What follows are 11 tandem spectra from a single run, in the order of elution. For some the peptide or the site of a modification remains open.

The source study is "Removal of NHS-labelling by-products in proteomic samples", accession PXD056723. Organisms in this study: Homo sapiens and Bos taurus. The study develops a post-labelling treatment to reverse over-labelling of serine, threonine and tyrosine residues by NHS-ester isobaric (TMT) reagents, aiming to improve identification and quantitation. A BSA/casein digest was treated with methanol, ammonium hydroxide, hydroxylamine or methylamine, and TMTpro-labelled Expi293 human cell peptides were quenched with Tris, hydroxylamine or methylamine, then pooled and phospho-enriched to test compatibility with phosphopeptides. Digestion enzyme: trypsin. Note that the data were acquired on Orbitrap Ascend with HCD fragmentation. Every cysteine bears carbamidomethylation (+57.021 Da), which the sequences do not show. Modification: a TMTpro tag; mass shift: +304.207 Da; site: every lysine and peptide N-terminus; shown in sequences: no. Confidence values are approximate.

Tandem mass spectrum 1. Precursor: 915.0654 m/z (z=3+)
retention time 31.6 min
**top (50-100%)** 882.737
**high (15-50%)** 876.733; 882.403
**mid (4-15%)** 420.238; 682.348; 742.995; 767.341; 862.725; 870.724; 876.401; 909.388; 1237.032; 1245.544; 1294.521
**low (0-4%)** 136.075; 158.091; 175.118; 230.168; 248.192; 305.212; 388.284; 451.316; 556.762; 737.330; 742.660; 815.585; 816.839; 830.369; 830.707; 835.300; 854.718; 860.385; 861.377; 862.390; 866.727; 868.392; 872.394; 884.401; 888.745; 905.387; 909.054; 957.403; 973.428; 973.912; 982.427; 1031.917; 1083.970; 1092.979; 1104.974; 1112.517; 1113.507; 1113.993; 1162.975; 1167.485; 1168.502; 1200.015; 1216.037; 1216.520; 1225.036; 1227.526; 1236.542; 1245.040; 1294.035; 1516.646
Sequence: DGYGGSRDS[Phospho]YSSSRSDLYSSGR
ID confidence: outside chance
Other candidates: DGYGGSRDSYSSS[Phospho]RSDLYSSGR (outside chance); DGYGGSRDSYSS[Phospho]SRSDLYSSGR (outside chance); DGYGGSRDSYS[Phospho]SSRSDLYSSGR (outside chance)
The site of the modification is ambiguous.
Marked peaks for the first candidate: y1+ 175.12; y6+ 682.35; y8+ 884.40; b1+ 420.24; b8+ 1112.52; b8++ 556.76; b15++ 973.91; y1-NH3+ 158.09; y14-H3PO4++ 767.34; b16-H3PO4++ 982.43; precursor-H3PO4+++ 882.40; precursor-H2O+++ 909.05; precursor-NH3+++ 909.39; imm(Y) 136.08; tag ion 305.21; precursor-H3PO4+++ isotope 882.74

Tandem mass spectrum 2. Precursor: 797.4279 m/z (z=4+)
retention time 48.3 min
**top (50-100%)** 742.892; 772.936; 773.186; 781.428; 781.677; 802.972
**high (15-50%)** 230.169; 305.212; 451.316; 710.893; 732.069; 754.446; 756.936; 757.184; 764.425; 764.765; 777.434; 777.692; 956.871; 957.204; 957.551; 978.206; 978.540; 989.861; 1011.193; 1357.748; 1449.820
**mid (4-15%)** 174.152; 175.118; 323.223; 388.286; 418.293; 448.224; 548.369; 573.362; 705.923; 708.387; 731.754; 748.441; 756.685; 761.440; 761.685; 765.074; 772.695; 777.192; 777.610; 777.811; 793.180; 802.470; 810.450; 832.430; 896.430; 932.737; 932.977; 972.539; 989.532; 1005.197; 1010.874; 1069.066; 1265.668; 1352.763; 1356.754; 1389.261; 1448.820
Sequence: LSM[Oxidation]EDSKS[Phospho]PPPKATEEK
ID confidence: probable
Other candidates: LSM[Oxidation]EDS[Phospho]KSPPPKATEEK (outside chance)
The site of the modification is ambiguous.
Monoisotopic mass: 3185.7037 Da; Matched intensity: 46%; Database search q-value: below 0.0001
Marked peaks for the first candidate: y1+ 451.32; y4+ 810.45; y7++ 705.92; y8++ 754.45; y9++ 802.97; y12+++ 764.43; b1+ 418.29; b5+ 896.43; b7++ 708.39; b5-CH4SO+ 832.43; b8-H3PO4++ 742.89; precursor-H3PO4++++ 772.94; precursor-CH4SO++++ 781.43; precursor-NH3++++ 793.18; tag ion 305.21; y12+++ isotope 764.77; precursor-H3PO4++++ isotope 773.19; precursor-CH4SO++++ isotope 781.68

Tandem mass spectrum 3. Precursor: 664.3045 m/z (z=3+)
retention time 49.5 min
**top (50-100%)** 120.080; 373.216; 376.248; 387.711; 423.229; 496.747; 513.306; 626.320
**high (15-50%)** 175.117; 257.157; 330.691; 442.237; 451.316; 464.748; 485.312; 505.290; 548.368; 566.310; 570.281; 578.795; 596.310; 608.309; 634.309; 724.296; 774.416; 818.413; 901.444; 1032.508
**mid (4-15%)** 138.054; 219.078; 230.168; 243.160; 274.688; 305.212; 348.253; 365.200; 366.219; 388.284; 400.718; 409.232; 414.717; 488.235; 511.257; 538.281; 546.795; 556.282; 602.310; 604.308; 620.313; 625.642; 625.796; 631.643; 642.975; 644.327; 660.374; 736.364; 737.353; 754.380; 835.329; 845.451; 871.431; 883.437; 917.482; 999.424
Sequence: AHFNAM[Oxidation]FQPSS[Phospho]PTR
ID confidence: secure
Other candidates: none
Monoisotopic mass: 1989.9093 Da; Matched intensity: 69%
Marked peaks: y1+ 175.12; y3+ 373.22; y6+ 724.30; y8+ 999.42; b1+ 376.25; b2+ 513.31; b2++ 257.16; b3+ 660.37; b3++ 330.69; b4+ 774.42; b4++ 387.71; b5+ 845.45; b5++ 423.23; b6++ 496.75; b7++ 570.28; b8++ 634.31; y4-H3PO4+ 442.24; y6-H3PO4+ 626.32; y7-H3PO4+ 754.38; y7-NH3+ 835.33; y8-H3PO4+ 901.44; b5-NH3++ 414.72; b6-NH3++ 488.24; b8-NH3++ 625.80; a1+ 348.25; a2+ 485.31; precursor-H3PO4+++ 631.64; precursor-CH4SO+++ 642.98; int. AM[Oxidation] 219.08; imm(F) 120.08; tag ion 305.21

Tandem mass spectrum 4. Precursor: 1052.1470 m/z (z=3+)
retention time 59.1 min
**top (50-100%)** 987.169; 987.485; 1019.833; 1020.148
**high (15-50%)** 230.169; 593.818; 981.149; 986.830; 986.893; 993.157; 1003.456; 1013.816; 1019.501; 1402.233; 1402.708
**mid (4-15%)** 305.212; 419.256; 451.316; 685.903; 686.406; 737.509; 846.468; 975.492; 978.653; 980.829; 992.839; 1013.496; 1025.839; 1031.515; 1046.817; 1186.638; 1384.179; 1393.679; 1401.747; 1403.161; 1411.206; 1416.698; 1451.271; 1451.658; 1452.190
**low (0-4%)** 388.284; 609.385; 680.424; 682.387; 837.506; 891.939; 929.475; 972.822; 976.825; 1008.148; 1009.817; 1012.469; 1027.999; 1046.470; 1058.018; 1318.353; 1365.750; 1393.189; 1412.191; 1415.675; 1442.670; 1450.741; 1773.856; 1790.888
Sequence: QTRSS[Phospho]GS[Phospho]ETEQVVDFSDRETK
ID confidence: outside chance
Other candidates: QTRS[Phospho]SGS[Phospho]ETEQVVDFSDRETK (outside chance); QT[Phospho]RSSGS[Phospho]ETEQVVDFSDRETK (outside chance)
The site of the modification is ambiguous.
Marked peaks for the first candidate: y1+ 451.32; y4+ 837.51; y4++ 419.26; y7+ 1186.64; y7++ 593.82; y13++ 929.48; b5-H3PO4+ 846.47; precursor-H3PO4+++ 1019.50; precursor-NH3+++ 1046.47; tag ion 305.21; precursor-H3PO4+++ isotope 1019.83

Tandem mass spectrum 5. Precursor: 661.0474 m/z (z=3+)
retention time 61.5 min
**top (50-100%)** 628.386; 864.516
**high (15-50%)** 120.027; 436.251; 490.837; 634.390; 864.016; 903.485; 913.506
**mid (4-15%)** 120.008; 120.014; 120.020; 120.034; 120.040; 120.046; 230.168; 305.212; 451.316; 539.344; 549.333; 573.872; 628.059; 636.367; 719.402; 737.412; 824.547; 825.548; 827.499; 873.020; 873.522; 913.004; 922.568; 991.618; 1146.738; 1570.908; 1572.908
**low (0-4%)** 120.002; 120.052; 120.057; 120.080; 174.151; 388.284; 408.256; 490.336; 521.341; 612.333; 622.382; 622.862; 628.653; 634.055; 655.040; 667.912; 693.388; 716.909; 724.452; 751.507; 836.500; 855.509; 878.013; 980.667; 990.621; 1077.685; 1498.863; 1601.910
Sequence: MISTPS[Phospho]PKK
ID confidence: secure
Other candidates: none
Monoisotopic mass: 1980.1301 Da; Matched intensity: 43%
Marked peaks: y1+ 451.32; y3+ 980.67; y3++ 490.84; y5++ 622.86; b1+ 436.25; b2+ 549.33; b3+ 636.37; b4+ 737.41; y5-H3PO4+ 1146.74; y5-H3PO4++ 573.87; y7-H3PO4++ 667.91; y8-H3PO4++ 724.45; b4-H2O+ 719.40; b6-H3PO4+ 903.49; a1+ 408.26; a2+ 521.34; precursor-H3PO4+++ 628.39; precursor-H2O+++ 655.04; tag ion 305.21

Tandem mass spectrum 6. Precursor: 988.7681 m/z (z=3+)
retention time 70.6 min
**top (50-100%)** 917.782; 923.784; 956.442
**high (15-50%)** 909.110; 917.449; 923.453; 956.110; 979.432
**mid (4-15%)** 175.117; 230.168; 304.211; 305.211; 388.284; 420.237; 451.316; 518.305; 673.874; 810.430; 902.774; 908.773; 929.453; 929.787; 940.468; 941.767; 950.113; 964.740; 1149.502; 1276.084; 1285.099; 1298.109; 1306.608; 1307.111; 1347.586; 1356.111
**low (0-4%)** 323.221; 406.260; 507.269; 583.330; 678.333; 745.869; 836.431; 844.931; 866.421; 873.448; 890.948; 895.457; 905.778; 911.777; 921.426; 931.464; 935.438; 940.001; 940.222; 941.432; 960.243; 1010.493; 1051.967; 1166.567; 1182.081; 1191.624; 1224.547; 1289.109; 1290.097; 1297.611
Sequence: DSGNWDTS[Phospho]GSELS[Phospho]EGELEKR
ID confidence: uncertain
Other candidates: DSGNWDTSGS[Phospho]ELS[Phospho]EGELEKR (outside chance); DSGNWDT[Phospho]SGSELS[Phospho]EGELEKR (outside chance); DSGNWDTS[Phospho]GS[Phospho]ELSEGELEKR (outside chance)
The site of the modification is ambiguous.
Marked peaks for the first candidate: y1+ 175.12; y2++ 304.21; y6++ 518.31; b1+ 420.24; b2+ 507.27; b4+ 678.33; b6+ 979.43; y9-H3PO4++ 673.87; y12-H3PO4++ 810.43; b8-H3PO4+ 1149.50; precursor-H3PO4+++ 956.11; tag ion 305.21; precursor-H3PO4+++ isotope 956.44

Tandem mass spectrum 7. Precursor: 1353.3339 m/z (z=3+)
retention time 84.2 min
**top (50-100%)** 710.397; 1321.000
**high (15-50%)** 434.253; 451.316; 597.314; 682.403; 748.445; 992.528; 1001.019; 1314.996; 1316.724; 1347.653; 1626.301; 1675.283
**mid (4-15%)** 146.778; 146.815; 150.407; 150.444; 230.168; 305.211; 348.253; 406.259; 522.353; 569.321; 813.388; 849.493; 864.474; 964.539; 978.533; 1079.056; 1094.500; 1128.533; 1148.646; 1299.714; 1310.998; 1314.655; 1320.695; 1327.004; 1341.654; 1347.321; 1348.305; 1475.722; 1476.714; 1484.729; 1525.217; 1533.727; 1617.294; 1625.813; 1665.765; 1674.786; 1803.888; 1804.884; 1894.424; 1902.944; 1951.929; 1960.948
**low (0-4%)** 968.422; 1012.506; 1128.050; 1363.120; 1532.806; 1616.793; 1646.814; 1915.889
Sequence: EYIPGQPPLSQSSDSS[Phospho]PTRNSEPAGLETPEAK
ID confidence: probable
Other candidates: EYIPGQPPLSQSSDS[Phospho]SPTRNSEPAGLETPEAK (outside chance)
The site of the modification is ambiguous.
Monoisotopic mass: 4056.9814 Da; Matched intensity: 56%
Marked peaks for the first candidate: y1+ 451.32; y2+ 522.35; y4+ 748.45; y5+ 849.49; y6+ 978.53; y8+ 1148.65; y10+ 1316.72; y12+ 1532.81; y16++ 1001.02; y26++ 1533.73; y29++ 1674.79; b1+ 434.25; b2+ 597.31; b3+ 710.40; b5+ 864.47; b6+ 992.53; b9+ 1299.71; b14+ 1803.89; y18-H3PO4++ 1079.06; y26-H3PO4++ 1484.73; y26-NH3++ 1525.22; y29-H2O++ 1665.77; a1+ 406.26; a2+ 569.32; a3+ 682.40; a6+ 964.54; precursor-H2O+++ 1347.32; precursor-NH3+++ 1347.65; tag ion 305.21; y29++ isotope 1675.28; b14+ isotope 1804.88

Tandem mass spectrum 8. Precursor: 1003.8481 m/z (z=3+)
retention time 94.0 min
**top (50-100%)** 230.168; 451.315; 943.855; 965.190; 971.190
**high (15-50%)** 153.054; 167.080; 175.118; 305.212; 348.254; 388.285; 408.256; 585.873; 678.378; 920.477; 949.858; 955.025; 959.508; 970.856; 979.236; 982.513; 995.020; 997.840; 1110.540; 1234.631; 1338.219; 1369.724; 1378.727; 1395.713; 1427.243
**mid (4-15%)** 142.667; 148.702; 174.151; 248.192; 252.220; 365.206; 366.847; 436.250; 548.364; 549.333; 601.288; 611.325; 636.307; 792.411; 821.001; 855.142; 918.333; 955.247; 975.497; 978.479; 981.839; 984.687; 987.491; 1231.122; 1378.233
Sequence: MLENQNSLLS[Phospho]SSSGM[Oxidation]FKK
ID confidence: outside chance
Other candidates: MLENQNSLLSS[Phospho]SSGM[Oxidation]FKK (outside chance); MLENQNSLLSSSS[Phospho]GM[Oxidation]FKK (outside chance); MLENQNSLLSSS[Phospho]SGM[Oxidation]FKK (outside chance)
The site of the modification is ambiguous.
Marked peaks for the first candidate: y1+ 451.32; y16++ 1231.12; b1+ 436.25; b2+ 549.33; b3+ 678.38; b4+ 792.41; b5+ 920.48; b8+ 1234.63; a1+ 408.26; precursor-H3PO4+++ 971.19; precursor-CH4SO+++ 982.51; precursor-H2O+++ 997.84; tag ion 305.21

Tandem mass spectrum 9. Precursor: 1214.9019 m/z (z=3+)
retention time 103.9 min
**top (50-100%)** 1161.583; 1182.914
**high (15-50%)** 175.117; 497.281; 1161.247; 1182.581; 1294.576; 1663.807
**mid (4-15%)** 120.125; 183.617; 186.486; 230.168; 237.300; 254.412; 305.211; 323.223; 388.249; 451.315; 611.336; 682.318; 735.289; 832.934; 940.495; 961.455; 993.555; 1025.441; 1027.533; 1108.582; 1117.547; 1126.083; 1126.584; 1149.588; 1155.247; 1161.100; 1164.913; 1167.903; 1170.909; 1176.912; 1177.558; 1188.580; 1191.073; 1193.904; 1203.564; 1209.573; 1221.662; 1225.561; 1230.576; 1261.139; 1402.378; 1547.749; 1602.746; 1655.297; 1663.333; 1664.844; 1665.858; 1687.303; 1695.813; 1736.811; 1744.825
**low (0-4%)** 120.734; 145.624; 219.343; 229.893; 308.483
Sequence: M[Oxidation]TNNEDSLS[Phospho]PTSSTLSNLELDAAEKDR
ID confidence: favoured
Other candidates: none
Marked peaks: y1+ 175.12; y6+ 993.56; y6++ 497.28; y7+ 1108.58; y8+ 1221.66; y8++ 611.34; y12++ 832.93; y18++ 1126.08; y19++ 1209.57; b6+ 1025.44; b8+ 1225.56; b9-H3PO4+ 1294.58; tag ion 305.21; y18++ isotope 1126.58

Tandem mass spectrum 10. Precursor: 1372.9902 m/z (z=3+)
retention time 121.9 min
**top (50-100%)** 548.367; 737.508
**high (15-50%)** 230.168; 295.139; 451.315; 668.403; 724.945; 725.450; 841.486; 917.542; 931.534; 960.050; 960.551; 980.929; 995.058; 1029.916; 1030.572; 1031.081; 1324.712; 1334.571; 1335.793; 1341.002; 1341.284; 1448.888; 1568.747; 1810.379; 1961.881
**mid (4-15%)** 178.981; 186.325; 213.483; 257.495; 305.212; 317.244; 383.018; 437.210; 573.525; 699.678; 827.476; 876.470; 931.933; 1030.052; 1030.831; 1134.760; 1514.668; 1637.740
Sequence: KPSLVSDLPWEGAAPQS[Phospho]PSFSGSEDSGS[Phospho]PK
ID confidence: uncertain
Other candidates: KPSLVSDLPWEGAAPQSPS[Phospho]FSGSEDSGS[Phospho]PK (outside chance); KPSLVSDLPWEGAAPQS[Phospho]PSFSGSEDS[Phospho]GSPK (outside chance)
The site of the modification is ambiguous.
Marked peaks for the first candidate: y1+ 451.32; y2+ 548.37; y10+ 1334.57; b1+ 737.51; b7+ 1335.79; b7++ 668.40; b8+ 1448.89; b8++ 724.95; b13++ 995.06; b14++ 1030.57; y6-H3PO4+ 876.47; tag ion 305.21; b8++ isotope 725.45; b14++ isotope 1031.08

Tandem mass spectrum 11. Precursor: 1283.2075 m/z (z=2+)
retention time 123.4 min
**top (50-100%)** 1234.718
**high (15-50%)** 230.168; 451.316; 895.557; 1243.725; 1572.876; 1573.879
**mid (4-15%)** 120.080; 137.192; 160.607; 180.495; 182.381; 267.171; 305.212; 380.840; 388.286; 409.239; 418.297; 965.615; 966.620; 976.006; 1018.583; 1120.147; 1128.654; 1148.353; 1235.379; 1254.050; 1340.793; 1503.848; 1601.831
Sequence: LKDLFDYS[Phospho]PPLHK
ID confidence: secure
Other candidates: none
Monoisotopic mass: 2564.4225 Da; Matched intensity: 41%; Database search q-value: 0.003
Marked peaks: y1+ 451.32; y5+ 895.56; b1+ 418.30; b3+ 965.62; b6+ 1340.79; b7+ 1503.85; b8-H3PO4+ 1572.88; imm(F) 120.08; tag ion 305.21; b3+ isotope 966.62; b8-H3PO4+ isotope 1573.88